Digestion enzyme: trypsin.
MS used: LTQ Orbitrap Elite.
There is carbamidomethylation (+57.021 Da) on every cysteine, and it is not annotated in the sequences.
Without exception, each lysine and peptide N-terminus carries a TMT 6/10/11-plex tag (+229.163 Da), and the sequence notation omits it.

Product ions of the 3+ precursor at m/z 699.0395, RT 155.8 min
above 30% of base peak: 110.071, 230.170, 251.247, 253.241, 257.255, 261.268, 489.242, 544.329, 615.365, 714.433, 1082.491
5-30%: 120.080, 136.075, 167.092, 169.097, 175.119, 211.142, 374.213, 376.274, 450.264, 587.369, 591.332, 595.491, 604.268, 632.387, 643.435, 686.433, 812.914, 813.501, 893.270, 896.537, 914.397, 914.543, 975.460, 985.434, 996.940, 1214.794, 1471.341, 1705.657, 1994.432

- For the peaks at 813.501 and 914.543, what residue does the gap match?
  Peak-to-peak difference 101.042; matches threonine (T), residue mass 101.048.

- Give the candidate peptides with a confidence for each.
  VTNAVVTVPAYFN[Deamidated]DAQR
Chance of being right: 99%

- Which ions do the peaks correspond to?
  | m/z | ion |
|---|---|
| 615.365 | b4 |
| 714.433 | b5 |
| 1082.491 | y9 |
| 489.242 | y4 |
| 544.329 | b3 |
| 230.170 | intact tag |
| 896.537 | b7-H2O |
| 136.075 | imm. Y |
| 120.080 | imm. F |
| 374.213 | y3 |
| 813.501 | b6 |
| 169.097 | int. PA |
| 985.434 | y8 |
| 914.397 | y7 |
| 914.543 | b7 |
| 587.369 | a4 |
| 175.119 | y1 |
| 604.268 | y5 |